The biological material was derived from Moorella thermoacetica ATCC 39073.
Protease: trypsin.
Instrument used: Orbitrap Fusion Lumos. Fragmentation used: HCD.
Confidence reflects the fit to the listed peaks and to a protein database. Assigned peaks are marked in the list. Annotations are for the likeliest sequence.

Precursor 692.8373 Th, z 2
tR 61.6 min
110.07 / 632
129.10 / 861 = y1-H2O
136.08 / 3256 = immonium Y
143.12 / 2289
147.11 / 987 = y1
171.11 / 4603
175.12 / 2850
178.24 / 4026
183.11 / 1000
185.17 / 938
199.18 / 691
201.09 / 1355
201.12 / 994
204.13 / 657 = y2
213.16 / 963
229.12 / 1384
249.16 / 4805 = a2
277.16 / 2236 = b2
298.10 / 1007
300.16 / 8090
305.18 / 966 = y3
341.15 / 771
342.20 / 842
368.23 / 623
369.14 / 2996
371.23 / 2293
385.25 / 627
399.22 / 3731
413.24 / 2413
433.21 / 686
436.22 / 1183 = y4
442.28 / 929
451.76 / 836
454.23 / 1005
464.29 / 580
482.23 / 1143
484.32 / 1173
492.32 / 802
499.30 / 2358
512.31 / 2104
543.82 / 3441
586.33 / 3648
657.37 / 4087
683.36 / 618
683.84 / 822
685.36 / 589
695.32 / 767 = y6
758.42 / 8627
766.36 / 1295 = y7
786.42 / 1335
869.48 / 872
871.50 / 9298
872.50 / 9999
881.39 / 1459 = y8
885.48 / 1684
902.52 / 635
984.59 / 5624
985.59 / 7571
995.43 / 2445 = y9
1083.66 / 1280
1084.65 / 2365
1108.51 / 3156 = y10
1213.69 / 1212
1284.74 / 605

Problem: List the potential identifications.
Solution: YLLNDAC[Carbamidomethyl]VMTGK, probability 99%
Probably co-isolated: VAEVIITASGGPLR [z=2] - b2 171.11, y1 175.12, b3 300.16, b4 399.22, y4 442.28, y5 499.30, b5 512.31, y6 586.33, y7 657.37, y8 758.42, y9 871.50, y10 984.59, y11 1083.66